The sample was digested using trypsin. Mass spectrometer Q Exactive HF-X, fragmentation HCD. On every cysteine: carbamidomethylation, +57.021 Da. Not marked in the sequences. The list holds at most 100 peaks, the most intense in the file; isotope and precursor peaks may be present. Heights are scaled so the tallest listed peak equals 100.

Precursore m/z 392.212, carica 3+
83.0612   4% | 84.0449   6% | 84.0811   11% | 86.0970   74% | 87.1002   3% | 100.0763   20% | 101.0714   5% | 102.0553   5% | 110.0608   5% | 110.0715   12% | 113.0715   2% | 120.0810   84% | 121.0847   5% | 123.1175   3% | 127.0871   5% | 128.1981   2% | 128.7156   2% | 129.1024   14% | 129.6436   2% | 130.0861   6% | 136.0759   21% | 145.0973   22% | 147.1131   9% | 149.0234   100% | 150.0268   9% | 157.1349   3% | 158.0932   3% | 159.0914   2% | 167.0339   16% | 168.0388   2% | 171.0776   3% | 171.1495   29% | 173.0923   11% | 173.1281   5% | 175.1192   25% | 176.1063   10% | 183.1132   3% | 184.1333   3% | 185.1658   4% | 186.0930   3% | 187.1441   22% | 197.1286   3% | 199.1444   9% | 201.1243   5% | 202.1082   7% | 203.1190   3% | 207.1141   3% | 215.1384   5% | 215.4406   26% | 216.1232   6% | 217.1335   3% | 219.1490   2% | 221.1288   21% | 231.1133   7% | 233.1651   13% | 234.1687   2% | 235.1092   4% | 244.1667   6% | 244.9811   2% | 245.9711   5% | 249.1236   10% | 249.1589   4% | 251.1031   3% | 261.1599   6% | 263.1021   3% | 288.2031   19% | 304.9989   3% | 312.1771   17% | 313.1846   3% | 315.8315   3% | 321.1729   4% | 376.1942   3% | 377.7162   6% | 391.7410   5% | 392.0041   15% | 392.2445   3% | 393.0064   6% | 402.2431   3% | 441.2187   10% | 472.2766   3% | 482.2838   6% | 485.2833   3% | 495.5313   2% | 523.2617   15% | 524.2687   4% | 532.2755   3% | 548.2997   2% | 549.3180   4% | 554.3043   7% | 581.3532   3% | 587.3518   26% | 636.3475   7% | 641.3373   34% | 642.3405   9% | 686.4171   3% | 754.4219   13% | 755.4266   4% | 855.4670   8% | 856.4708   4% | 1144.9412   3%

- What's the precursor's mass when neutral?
  Taking the proton mass 1.00728 off the m/z and then multiplying by 3 gives 1173.614 Da.

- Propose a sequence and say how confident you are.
  ATFTISIEHR (secure, 99%)

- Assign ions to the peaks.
  immonium E-H2O 84.0449, immonium L/I 86.0970, immonium L/I 13C 87.1002, immonium E 102.0553, immonium H 110.0715, immonium F 120.0810, immonium F 13C 121.0847, a2 145.0973, y1-NH3 158.0932, b2 173.0923, y1 175.1192, y2 312.1771, y5++ 321.1729, y6++ 377.7162, y3 441.2187, y4 554.3043, y5 641.3373, y5 13C 642.3405, y6 754.4219, y6 13C 755.4266, y7 855.4670, y7 13C 856.4708

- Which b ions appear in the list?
  b2.

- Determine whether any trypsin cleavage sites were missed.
  There are none.

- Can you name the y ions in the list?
  y1, y2, y3, y4, y5, y6 and y7.

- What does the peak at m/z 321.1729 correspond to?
  The peak at m/z 321.1729 belongs to y5++, i.e. the last 5 residues (SIEHR), charge 2+.